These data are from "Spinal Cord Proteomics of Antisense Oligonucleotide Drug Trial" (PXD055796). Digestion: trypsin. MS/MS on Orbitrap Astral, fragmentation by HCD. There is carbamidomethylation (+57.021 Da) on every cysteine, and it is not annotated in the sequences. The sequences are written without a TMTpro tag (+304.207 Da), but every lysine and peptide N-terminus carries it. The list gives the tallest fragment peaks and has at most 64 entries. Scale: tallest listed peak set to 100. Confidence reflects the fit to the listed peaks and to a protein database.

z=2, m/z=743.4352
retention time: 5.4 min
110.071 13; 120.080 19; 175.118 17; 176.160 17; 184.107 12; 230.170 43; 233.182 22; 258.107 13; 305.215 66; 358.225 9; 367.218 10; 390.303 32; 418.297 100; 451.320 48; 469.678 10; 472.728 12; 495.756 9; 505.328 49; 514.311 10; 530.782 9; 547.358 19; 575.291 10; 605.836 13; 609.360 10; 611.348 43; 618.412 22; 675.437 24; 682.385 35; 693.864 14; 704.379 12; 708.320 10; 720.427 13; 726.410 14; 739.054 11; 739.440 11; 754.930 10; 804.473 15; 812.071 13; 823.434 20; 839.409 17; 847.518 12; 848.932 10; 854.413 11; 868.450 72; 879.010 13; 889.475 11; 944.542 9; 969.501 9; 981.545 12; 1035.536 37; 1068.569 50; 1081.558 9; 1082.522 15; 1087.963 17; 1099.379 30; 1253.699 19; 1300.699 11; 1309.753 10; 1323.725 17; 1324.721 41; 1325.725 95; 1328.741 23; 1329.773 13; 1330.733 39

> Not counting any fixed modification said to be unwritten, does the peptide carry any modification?
No modification to report.

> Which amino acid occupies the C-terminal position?
K = lysine.

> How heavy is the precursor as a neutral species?
1484.856 Da, where the mass equals 2 times (m/z − 1.00728).

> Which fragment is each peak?
451.320: y1+; 611.348: y2+; 682.385: y3+; 868.450: y5+; 981.545: y6+; 1068.569: y7+; 418.297: b1+; 505.328: b2+; 618.412: b3+; 675.437: b4+; 804.473: b5+; 1035.536: b7+; 390.303: a1+; 258.107: GEA internal; 305.215: tag ion

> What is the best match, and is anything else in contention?
ISLGEACK
Conf.: very high, 99%
Also possible: none found

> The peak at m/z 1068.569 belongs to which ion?
m/z 1068.569 is assigned as y7+, that is, the last 7 residues (SLGEACK), charge 1+.

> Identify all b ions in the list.
b1, b2, b3, b4, b5 and b7.